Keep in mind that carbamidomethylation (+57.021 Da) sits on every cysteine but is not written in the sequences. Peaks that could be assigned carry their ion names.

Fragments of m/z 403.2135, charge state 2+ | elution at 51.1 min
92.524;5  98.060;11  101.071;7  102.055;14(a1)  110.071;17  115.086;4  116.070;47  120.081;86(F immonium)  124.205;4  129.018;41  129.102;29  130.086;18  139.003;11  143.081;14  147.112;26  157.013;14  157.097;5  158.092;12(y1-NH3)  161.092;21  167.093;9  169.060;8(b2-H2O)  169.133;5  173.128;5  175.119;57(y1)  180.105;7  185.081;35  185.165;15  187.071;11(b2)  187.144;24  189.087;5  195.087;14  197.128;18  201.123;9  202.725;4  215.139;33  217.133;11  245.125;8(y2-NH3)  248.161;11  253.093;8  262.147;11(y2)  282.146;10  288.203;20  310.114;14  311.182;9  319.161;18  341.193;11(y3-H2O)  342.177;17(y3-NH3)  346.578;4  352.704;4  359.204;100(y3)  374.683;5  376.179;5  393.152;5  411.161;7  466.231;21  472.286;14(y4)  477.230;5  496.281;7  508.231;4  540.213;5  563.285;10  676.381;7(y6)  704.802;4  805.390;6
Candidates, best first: {"EGFLPSR": "65%", "ADFLPSR": "30%"}
The evidence is split between these peptides.
Precursor neutral mass: 804.412 Da

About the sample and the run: The origin of the sample is Homo sapiens. Conditions of this sample: strain: OSU-CLL; material: cells; treatment: alkyne-tagged analog 19; time: 2 h; extract: click-chemistry biotin azide streptavidin pull-down, tryptic digest. Protease: trypsin. Fragmentation by HCD; spectra measured on Orbitrap Fusion Lumos.